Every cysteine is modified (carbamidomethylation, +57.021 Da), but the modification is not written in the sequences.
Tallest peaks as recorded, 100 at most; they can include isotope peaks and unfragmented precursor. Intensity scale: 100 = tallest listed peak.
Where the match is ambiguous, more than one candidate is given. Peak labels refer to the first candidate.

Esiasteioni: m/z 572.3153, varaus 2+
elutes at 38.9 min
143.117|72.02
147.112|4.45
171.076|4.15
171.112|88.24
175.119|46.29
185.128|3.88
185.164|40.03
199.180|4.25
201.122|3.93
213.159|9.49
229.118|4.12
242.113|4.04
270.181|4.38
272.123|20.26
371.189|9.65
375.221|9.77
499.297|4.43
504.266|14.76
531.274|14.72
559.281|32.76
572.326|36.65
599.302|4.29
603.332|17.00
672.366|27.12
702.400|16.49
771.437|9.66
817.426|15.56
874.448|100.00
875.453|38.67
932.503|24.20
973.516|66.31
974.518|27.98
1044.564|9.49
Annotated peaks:
147.112: y1
375.221: y3
504.266: y4
603.332: y5
702.400: y6
817.426: y7
874.448: y8
973.516: y9
171.112: b2
270.181: b3
143.117: a2
201.122: int VE-CO
229.118: int VE
272.123: int VGD
371.189: int VGDV
875.453: y8 isotope
974.518: y9 isotope
Likeliest peptide: VAVGDVVEVEK
Match confidence: very high
Molecular formula: C50H86N12O18 | Theoretical neutral mass: 1142.6183 Da | Error: -2.0 ppm | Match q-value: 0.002

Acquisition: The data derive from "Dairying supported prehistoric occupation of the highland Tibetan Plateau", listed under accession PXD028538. Calculus demineralized in EDTA, SP3 protocol (GuHCl, TCEP, CAA, magnetic beads), trypsin digestion, C18 StageTip desalting; nanoACQUITY C18 HSS T3 nanoLC, Q Exactive DDA top-12 HCD, positive mode. Recorded for this sample: extract: SP3 protein extraction, tryptic peptides. The digestion used trypsin. The data come from Q Exactive.